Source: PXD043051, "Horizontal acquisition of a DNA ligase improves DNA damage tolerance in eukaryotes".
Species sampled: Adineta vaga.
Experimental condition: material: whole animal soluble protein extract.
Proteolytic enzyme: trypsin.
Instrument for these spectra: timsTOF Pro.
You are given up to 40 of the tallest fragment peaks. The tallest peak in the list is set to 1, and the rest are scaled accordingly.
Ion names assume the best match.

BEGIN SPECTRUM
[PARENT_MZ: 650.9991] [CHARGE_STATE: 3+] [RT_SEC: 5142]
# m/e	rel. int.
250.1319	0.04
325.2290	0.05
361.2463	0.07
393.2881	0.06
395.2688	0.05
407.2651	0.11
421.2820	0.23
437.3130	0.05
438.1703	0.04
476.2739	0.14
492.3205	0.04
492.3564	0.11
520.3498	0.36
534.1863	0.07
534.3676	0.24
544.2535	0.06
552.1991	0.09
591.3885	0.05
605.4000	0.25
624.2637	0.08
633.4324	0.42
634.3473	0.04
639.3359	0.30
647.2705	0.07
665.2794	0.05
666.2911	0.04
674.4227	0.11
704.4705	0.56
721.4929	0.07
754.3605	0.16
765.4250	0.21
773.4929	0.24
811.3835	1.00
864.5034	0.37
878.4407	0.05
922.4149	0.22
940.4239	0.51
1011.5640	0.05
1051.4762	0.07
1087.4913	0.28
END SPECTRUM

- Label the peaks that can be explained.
  y3 at 361.2463 | b4 at 407.2651 | internal PPLI at 421.2820 | internal PLII at 437.3130 | y4 at 476.2739 | a5 at 492.3564 | b5 at 520.3498 | internal PPLII at 534.3676 | y9^2 at 544.2535 | internal PPLIIA at 605.4000 | y10^2 at 624.2637 | b6 at 633.4324 | y5 at 639.3359 | b7 at 704.4705 | y6 at 754.3605 | y7 at 811.3835 | b8 at 864.5034 | y8-18 at 922.4149 | y8 at 940.4239 | b9 at 1011.5640 | y9 at 1087.4913

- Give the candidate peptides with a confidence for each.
  VPPLIIAC[+57.0215]FEGDYDTIK (99%)